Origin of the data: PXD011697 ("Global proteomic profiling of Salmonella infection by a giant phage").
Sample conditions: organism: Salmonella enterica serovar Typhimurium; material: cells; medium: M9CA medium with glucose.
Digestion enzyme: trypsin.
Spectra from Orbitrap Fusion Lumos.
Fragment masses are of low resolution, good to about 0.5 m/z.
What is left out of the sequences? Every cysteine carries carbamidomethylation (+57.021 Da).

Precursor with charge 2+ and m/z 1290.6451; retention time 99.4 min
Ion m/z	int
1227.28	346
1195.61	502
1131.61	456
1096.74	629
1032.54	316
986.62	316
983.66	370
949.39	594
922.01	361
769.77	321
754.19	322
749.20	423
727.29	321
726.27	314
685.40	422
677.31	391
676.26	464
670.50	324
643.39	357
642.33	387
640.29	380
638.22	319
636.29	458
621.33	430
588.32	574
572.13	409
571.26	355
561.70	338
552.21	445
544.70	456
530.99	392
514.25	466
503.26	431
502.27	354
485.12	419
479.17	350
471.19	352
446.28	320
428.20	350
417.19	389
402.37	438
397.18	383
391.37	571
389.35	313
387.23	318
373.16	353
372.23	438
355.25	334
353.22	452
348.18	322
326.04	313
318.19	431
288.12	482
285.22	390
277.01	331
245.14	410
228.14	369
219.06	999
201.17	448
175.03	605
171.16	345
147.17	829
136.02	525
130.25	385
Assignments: y1 175.03, b2 219.06, y2 288.12, b3 318.19, y3 402.37, b4-H2O 428.20, b4 446.28, b5 503.26, y5 636.29, y6 749.20, y8 949.39, y10 1195.61
Best match: AM[Oxidation]VQGITQNNAQIVFEALM[Oxidation]SNLR
Match probability: 98%
Modified residues: oxidation on M2 and oxidation on M19; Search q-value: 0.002; Measured neutral mass: 2579.276 Da; Residues the ladder does not order: A1-M2, I6-I13, V14-F15, E16-A17, M19-S20